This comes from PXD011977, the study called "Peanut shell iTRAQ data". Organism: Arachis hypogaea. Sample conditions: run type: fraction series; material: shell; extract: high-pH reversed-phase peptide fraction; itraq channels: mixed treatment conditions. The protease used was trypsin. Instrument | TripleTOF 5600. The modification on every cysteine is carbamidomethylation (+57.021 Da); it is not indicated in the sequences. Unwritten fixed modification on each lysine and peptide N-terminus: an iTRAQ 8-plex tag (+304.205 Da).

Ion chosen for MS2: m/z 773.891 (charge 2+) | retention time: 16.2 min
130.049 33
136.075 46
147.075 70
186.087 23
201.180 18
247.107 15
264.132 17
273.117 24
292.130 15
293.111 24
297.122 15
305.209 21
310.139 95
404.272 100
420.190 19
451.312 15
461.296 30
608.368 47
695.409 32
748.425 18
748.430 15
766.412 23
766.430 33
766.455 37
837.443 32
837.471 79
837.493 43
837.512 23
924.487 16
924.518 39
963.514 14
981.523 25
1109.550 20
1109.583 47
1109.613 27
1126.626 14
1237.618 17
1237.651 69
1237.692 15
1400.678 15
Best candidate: VGFSAASGQQYQ [high, 99%]
Modified residues: only the fixed ones | Chemical formula: C61[13C]7H103N18[15N]O22 | Calculated mass: 1545.7730 Da | Intensity explained: 70% | Stretches of unproven order: none
Ions assigned:
147.075 → y1
310.139 → y2
404.272 → b1
461.296 → b2
608.368 → b3
695.409 → b4
766.430 → b5
837.471 → b6
924.518 → b7
981.523 → b8
1109.583 → b9
1237.651 → b10
1400.678 → b11
130.049 → y1-NH3
292.130 → y2-H2O
293.111 → y2-NH3
748.430 → b5-H2O
963.514 → b8-H2O
186.087 → int GQ
273.117 → int SGQ
136.075 → imm(Y)
305.209 → tag ion